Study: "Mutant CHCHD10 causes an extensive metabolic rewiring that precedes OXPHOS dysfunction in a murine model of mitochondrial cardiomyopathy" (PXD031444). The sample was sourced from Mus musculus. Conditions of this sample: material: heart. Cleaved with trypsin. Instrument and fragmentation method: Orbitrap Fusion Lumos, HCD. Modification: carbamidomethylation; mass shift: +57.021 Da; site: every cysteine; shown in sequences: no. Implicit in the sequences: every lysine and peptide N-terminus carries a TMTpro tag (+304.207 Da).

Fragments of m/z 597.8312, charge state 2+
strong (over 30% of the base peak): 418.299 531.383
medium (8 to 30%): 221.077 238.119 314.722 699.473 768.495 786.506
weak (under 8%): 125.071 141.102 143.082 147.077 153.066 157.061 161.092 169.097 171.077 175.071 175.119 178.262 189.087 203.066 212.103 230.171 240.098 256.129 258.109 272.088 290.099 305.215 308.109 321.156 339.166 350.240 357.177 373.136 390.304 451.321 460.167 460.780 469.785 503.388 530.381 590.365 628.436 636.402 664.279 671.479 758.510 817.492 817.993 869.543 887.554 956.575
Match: LIPASTSSD
Match probability: 99%
PTMs: only the fixed ones; Monoisotopic mass: 1193.6464 Da; Precursor error: +1.2 ppm; Matched intensity: 82%; Cleavages seen: 7 of 8; Source protein: Myomesin 2 (Myom2, Q14BI5); Location: 1455-1463; Organism: Mus musculus; Order not fixed by the main ion series: S8-D9
What each peak is: 141.10 int. PA-CO, 147.08 int. SS-CO, 157.06 int. SS-H2O, 161.09 int. ST-CO, 169.10 int. PA, 171.08 int. ST-H2O, 175.07 int. SS, 189.09 int. ST, 203.07 y2-H2O, 221.08 y2, 238.12 int. PAS-H2O, 256.13 int. PAS, 290.10 y3-H2O, 305.22 cleaved tag, 308.11 y3, 357.18 int. PAST, 390.30 a1, 418.30 b1, 503.39 a2, 531.38 b2, 628.44 b3, 664.28 y7, 671.48 a4, 699.47 b4, 758.51 a5, 768.50 b5-H2O, 786.51 b5, 869.54 b6-H2O, 887.55 b6, 956.58 b7-H2O